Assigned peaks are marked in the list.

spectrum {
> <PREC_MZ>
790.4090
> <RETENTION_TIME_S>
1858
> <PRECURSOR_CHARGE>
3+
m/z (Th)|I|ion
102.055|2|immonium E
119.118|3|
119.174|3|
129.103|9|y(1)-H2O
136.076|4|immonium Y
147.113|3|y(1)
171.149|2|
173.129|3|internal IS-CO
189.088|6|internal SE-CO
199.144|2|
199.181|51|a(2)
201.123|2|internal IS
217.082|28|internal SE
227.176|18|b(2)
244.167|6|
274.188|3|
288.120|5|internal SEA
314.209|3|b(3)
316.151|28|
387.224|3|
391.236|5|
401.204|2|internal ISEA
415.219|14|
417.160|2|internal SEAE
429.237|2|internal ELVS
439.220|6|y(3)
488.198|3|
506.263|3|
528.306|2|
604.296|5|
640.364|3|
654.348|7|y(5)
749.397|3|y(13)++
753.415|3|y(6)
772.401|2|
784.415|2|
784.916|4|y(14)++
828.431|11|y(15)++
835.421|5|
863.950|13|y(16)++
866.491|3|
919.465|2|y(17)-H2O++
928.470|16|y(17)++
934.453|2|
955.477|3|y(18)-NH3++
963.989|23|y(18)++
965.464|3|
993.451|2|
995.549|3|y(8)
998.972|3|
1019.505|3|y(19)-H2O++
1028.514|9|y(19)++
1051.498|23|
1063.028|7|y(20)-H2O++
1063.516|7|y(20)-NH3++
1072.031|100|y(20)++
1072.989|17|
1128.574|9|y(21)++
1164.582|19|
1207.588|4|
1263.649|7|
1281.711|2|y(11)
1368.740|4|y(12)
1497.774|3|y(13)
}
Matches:
1) IISEAEASAESSAKELVSKYEK, almost certain
Mass error: +1.8 ppm
Share of listed intensity explained: 68%
Backbone bonds with an ion: 16 of 21
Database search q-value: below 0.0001
Protein's organism: Methanococcus maripaludis
Observed mass: 2368.205 Da
Residues whose order the peaks leave open: S12-K14, E15-L16, S18-K19, Y20-E21

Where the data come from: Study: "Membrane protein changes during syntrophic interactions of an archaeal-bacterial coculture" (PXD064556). The study covers Nitratidesulfovibrio vulgaris str. Hildenborough and Methanococcus maripaludis S2. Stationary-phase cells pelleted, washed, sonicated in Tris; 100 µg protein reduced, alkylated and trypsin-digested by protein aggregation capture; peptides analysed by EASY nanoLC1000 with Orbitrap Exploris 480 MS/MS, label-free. The proteins were cleaved with trypsin. MS/MS on Orbitrap Exploris 480, fragmentation by HCD.